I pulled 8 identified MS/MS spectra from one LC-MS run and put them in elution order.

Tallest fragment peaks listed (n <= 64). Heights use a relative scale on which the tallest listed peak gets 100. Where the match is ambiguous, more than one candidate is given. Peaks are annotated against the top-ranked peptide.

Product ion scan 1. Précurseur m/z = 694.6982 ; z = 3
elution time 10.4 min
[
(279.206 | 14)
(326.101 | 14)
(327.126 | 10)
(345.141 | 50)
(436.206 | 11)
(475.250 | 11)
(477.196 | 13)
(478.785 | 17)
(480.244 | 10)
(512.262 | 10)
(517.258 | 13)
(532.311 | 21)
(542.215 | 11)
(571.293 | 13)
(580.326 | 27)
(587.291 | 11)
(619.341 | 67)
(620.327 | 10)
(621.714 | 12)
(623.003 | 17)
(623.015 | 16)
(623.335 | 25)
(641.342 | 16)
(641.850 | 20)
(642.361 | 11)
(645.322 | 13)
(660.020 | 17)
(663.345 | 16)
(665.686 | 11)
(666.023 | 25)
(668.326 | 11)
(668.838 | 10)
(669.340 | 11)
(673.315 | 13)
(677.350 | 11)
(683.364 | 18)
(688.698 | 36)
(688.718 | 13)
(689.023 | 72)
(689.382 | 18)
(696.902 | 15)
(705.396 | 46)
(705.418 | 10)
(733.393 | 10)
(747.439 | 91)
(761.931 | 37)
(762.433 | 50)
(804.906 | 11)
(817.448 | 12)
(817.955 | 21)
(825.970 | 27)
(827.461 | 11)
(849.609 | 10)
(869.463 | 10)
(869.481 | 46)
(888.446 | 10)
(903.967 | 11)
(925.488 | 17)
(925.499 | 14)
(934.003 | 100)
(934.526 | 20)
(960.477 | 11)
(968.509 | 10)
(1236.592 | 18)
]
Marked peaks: y(17)^2 (934.003) | y(7) (747.439) | precursor-17^3 (689.023) | y(6) (619.341) | b(3) (345.141) | y(14)^2 13C (762.433) | y(13)^2 (705.396) | y(16)^2 (869.481) | y(14)^2 (761.931) | precursor-18^3 (688.698) | y(15)^2 (825.970) | y(17)^3 13C (623.335) | y(18)^3 13C (666.023) | y(5) (532.311) | y(15)-17^2 13C (817.955) | b(11) (1236.592) | y(17)-17^2 (925.488) | y(9)-18^2 (478.785) | y(17)^3 (623.003) | y(12)^2 (641.342) | b(9)-18^2 (517.258) | b(6) (673.315) | a(6) (645.322) | y(15)-17^2 (817.448) | b(5)-18 (542.215) | y(18)^3 (665.686) | b(12)^2 (668.326) | b(8)-17^2 (436.206) | b(18)^2 (968.509) | b(8) (888.446) | b(3)-18 (327.126)
Call: SQESQIKSYGQVKSSGQLK (prob. 0.99)
Theoretical neutral mass: 2081.0753 Da
Share of listed intensity explained: 68%
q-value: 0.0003

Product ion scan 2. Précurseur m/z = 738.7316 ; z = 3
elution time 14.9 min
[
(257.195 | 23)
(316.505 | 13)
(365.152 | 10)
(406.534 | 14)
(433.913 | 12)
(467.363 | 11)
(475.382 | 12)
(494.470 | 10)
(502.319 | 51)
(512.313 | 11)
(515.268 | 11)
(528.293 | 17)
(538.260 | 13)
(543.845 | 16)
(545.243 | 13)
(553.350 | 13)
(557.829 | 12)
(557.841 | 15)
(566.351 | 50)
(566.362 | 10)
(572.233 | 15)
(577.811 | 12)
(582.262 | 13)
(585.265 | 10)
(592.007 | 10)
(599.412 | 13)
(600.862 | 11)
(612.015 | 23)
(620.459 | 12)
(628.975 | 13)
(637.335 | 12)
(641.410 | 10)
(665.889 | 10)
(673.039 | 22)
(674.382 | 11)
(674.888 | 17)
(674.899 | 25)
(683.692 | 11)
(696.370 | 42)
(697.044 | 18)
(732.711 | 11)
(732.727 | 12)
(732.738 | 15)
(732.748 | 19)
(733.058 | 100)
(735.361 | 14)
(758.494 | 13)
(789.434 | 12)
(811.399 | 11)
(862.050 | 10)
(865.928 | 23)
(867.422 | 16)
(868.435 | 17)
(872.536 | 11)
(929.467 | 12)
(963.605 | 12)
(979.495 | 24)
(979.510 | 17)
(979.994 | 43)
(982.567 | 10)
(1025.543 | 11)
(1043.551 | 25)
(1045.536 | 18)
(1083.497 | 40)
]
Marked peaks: precursor-17^3 (733.058) | b(8)^2 (502.319) | b(9)^2 (566.351) | y(16)^2 13C (979.994) | y(9) (1083.497) | y(17)^2 (1043.551) | y(16)^2 (979.495) | b(2) (257.195) | b(11)^2 13C (674.888) | y(7) (867.422) | y(4) (538.260) | y(5) (637.335) | b(9)-17^2 (557.829) | precursor-18^3 (732.727) | b(13)^2 (789.434) | b(10)-18^2 (600.862) | b(11)^2 (674.382) | b(7)-18 (872.536)
Call: KKTKEKFLQSEETVRESF (prob. 0.90)
Theoretical neutral mass: 2213.1692 Da
Share of listed intensity explained: 42%
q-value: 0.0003

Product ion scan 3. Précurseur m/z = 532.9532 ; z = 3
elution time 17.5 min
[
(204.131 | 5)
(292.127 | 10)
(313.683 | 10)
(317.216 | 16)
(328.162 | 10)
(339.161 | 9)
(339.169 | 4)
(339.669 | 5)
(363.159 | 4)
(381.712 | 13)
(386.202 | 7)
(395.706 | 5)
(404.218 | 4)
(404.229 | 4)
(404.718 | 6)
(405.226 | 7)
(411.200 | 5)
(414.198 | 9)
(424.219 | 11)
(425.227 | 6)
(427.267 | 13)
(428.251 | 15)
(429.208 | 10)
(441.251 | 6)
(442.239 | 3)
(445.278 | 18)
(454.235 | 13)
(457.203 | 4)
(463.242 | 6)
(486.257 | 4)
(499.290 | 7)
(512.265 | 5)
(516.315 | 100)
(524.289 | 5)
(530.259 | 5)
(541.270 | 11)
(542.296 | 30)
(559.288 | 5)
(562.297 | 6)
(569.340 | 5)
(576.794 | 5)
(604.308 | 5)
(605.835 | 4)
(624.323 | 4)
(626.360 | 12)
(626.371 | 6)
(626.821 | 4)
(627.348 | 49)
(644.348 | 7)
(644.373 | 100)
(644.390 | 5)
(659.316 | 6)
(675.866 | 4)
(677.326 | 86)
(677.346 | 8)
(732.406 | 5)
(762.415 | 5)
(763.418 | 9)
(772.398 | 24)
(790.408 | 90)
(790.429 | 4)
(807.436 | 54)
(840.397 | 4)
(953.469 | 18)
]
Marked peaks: y(5) (516.315) | y(6) (644.373) | b(8) (790.408) | b(7) (677.326) | y(7) (807.436) | y(6)-17 (627.348) | b(8)-18 (772.398) | b(9) (953.469) | y(4) (445.278) | y(3) (317.216) | y(4)-17 (428.251) | y(4)-18 (427.267) | b(10)^2 (541.270) | internal QAQ (328.162) | internal YQ (292.127) | y(5)-17 (499.290) | b(7)-18 (659.316) | b(6) (562.297) | b(11)^2 (576.794) | a(8) (762.415) | b(8)^2 (395.706) | y(2) (204.131) | b(7)^2 (339.169) | y(7)^2 (404.218)
Call: FTKGGADLYQAQLKG (prob. 0.99)
Theoretical neutral mass: 1595.8308 Da
Share of listed intensity explained: 71%
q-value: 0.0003

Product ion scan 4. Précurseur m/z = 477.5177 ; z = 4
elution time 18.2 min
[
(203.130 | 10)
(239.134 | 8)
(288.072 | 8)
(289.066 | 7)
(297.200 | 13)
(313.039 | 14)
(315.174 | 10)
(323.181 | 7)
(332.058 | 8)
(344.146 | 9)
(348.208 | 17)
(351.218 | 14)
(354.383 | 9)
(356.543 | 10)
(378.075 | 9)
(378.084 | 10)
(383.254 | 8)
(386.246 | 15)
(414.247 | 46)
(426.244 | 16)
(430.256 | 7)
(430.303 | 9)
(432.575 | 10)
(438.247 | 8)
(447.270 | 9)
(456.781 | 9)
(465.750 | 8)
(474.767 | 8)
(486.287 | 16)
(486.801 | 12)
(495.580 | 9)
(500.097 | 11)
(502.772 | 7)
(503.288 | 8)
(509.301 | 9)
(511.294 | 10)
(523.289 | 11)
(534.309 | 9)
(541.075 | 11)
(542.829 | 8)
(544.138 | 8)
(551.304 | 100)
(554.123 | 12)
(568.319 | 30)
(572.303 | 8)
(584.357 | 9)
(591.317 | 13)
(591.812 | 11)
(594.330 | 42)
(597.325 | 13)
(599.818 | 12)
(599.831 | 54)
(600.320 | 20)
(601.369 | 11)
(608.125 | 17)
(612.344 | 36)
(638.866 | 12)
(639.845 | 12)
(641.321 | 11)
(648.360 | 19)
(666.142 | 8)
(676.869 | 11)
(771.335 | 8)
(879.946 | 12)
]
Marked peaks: y(10)^2 (551.304) | y(11)^2 (599.831) | b(4) (414.247) | b(6)-18 (594.330) | b(6) (612.344) | y(12)^2 (648.360) | internal PPR (351.218) | y(5) (597.325) | y(11)-17^2 (591.317) | y(12)-17^2 (639.845) | y(12)^3 (432.575) | b(5) (511.294) | b(3) (315.174) | y(8)-17^2 (465.750) | y(9)^2 (502.772)
Call: ARSVPTPPPGPPRPPRPM (prob. 0.90)
Theoretical neutral mass: 1906.0360 Da
Share of listed intensity explained: 43%
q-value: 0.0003

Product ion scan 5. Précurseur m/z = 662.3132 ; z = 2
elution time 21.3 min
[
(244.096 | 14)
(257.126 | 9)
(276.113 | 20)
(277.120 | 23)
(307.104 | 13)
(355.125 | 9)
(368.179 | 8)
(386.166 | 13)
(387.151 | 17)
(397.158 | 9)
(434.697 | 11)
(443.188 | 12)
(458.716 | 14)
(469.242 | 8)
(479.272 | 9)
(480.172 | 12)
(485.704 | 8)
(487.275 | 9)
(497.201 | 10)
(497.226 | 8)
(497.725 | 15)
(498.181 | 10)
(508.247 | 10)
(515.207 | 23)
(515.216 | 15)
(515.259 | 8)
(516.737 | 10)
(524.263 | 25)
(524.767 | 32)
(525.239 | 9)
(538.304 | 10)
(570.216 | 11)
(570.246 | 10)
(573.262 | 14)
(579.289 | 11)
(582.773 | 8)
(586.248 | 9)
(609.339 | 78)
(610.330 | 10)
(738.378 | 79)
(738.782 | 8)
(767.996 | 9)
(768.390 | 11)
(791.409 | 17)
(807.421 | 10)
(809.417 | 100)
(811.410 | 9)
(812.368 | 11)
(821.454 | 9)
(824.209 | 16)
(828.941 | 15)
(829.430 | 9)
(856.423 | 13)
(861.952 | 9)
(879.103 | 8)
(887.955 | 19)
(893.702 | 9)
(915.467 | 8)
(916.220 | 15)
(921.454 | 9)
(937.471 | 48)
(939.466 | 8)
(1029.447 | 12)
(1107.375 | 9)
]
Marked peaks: y(7) (809.417) | y(6) (738.378) | y(5) (609.339) | y(8) (937.471) | y(9)-18^2 13C (524.767) | y(9)-18^2 (524.263) | b(4) (515.207) | y(7)-18 (791.409) | b(3) (387.151) | internal DQQA (443.188) | b(9) (1029.447) | b(4)-18 (497.201) | b(4)-17 (498.181) | y(4) (538.304) | internal QQ (257.126) | b(5) (586.248) | y(8)^2 (469.242)
Call: [+42.0106]-TDQQAEARSYL (prob. 0.99)
Theoretical neutral mass: 1322.6103 Da
Share of listed intensity explained: 49%
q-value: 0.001

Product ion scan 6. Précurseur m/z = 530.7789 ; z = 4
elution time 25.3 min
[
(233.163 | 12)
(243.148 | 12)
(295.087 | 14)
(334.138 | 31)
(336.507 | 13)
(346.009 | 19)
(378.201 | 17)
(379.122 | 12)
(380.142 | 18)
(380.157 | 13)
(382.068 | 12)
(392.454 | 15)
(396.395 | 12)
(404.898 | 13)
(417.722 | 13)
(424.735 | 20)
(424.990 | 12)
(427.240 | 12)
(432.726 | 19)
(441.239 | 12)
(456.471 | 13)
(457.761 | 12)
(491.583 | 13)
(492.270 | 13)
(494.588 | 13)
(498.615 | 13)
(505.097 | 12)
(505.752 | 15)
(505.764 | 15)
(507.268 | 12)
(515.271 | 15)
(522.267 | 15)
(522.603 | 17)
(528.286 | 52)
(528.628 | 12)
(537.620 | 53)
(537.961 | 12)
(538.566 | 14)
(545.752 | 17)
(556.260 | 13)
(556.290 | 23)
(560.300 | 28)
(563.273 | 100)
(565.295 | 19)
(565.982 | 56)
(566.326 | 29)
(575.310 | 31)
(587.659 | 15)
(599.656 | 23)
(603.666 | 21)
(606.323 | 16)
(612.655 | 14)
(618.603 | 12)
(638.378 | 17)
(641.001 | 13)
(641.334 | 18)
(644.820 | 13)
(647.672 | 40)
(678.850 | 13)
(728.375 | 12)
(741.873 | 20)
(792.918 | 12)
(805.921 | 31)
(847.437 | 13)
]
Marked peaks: b(9)^2 (563.273) | b(13)^3 (537.620) | b(14)^3 (575.310) | b(13)^2 (805.921) | b(7)-17^2 (432.726) | y(3)-17 (380.142) | y(5)-17 (606.323) | b(8)^2 (505.764) | b(2) (243.148) | b(7)^2 (441.239)
Call: KNKMEIHEDPKFLITNY (prob. 0.90)
Theoretical neutral mass: 2119.0772 Da
Share of listed intensity explained: 25%
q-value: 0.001

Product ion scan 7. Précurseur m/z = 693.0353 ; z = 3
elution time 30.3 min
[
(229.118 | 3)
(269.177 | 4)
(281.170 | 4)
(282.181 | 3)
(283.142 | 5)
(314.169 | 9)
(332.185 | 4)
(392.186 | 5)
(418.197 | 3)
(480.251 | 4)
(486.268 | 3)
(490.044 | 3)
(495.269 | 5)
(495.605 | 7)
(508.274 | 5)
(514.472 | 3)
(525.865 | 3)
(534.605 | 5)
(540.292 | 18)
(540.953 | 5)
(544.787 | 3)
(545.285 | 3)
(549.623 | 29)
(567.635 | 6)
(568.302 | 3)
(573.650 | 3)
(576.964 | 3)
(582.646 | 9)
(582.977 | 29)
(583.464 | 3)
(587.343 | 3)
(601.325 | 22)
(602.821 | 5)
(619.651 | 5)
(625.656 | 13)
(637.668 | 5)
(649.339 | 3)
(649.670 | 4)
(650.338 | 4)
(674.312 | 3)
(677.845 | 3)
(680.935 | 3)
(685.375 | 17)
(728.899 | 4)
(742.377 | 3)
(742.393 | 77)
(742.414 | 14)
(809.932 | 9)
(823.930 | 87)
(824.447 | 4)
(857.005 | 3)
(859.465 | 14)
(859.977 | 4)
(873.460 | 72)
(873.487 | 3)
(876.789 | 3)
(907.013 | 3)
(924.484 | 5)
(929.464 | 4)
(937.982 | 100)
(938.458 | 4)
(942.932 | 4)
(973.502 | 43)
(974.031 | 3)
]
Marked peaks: b(17)^2 (937.982) | b(15)^2 (823.930) | b(14)^2 (742.393) | b(16)^2 (873.460) | b(18)^2 (973.502) | b(11)^2 (601.325) | b(13)^2 (685.375) | y(3)-18 (314.169) | internal PAN (283.142) | internal YVE (392.186) | y(3) (332.185) | b(17)-17^2 (929.464) | b(10)^2 13C (545.285) | internal PANYVE (674.312) | b(10)^2 (544.787) | internal VE (229.118) | internal LPA (282.181)
Call: TVQRTGRTGMLPANYVEAI (prob. 0.90)
Theoretical neutral mass: 2076.0786 Da
Share of listed intensity explained: 62%
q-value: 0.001

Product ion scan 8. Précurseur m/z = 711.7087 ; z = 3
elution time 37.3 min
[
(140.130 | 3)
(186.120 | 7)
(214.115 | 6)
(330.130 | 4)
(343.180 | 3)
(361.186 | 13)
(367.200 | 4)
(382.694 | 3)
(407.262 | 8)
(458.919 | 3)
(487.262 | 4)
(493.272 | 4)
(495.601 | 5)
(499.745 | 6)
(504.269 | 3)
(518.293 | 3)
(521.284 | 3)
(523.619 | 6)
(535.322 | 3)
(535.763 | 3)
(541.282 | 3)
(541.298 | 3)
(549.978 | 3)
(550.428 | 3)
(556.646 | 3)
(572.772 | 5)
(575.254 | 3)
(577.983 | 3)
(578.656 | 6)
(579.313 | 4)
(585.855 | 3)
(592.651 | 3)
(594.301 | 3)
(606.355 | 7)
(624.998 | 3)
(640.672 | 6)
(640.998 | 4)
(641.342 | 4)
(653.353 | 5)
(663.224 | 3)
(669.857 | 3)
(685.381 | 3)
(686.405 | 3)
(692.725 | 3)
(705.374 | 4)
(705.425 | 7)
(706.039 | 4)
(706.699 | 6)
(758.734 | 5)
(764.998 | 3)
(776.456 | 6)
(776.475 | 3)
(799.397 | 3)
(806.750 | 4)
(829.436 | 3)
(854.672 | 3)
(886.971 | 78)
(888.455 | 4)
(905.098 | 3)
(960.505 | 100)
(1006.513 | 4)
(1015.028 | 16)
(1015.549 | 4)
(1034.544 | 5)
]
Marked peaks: y(16)^2 (960.505) | y(15)^2 (886.971) | b(3) (361.186) | y(3) (407.262) | y(5) (606.355) | y(6) (705.425) | b(2) (214.115) | y(16)^3 (640.672) | y(9) (1034.544) | precursor-17^3 (706.039) | internal EEA (330.130) | b(3)-18 (343.180) | y(4) (535.322) | y(14)-18^2 (829.436) | y(4)-17 (518.293) | b(9)-18^2 (541.282) | y(7) (776.475)
Call: NVFPRPPYQEEAVAQFLK (prob. 0.90)
Theoretical neutral mass: 2132.1055 Da
Share of listed intensity explained: 57%
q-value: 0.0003

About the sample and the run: The specimen is from Mus musculus. The sample: material: muscle; extract: endogenous peptide extract. The samples were not digested with a protease. The experiment used timsTOF HT as its mass spectrometer.